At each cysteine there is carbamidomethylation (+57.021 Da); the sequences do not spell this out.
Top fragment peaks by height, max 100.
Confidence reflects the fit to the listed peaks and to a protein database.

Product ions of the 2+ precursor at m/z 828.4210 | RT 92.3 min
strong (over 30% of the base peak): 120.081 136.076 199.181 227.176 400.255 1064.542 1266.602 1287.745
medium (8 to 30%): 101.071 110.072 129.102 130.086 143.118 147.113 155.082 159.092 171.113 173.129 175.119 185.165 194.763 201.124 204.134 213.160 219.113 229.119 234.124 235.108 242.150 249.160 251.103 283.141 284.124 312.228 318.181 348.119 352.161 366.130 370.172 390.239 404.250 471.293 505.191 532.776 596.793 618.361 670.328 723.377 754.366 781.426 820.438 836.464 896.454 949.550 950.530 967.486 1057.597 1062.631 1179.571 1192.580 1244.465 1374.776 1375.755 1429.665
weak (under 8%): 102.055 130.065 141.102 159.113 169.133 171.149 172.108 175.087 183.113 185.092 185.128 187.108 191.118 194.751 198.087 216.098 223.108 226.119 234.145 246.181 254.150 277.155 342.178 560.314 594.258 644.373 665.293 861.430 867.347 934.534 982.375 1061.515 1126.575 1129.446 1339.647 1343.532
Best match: ILYSDPADYFAPGVK
How sure: 99%
Modifications: none; Molecular formula: C79H114N16O23; Theoretical neutral mass: 1654.8243 Da; Error: +1.9 ppm; Bond coverage: 12 of 14; Protein's organism: Homo sapiens
Fragment ions: imm. F at 120.08, y1-H2O at 129.10, y1-NH3 at 130.09, imm. Y at 136.08, y1 at 147.11, internal PG at 155.08, internal FA-CO at 191.12, a2 at 199.18, internal FA at 219.11, internal YS-CO at 223.11, internal APG at 226.12, b2 at 227.18, y2 at 246.18, internal LY-CO at 249.16, internal YS at 251.10, internal PGV at 254.15, internal LY at 277.16, internal DPA at 284.12, internal YSD-H2O at 348.12, internal YSD at 366.13, b3 at 390.24, y4 at 400.26, y5 at 471.29, y10²⁺ at 532.78, internal PADYF at 594.26, y6 at 618.36, internal PADYFA at 665.29, y7 at 781.43, y8 at 896.45, y9 at 967.49, y10 at 1064.54, y11 at 1179.57, y12 at 1266.60, y13 at 1429.67

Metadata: Species of origin: Homo sapiens. Sample details: material: saliva; clinical group: healthy; fraction: 2. Tandem mass spectra were obtained by HCD.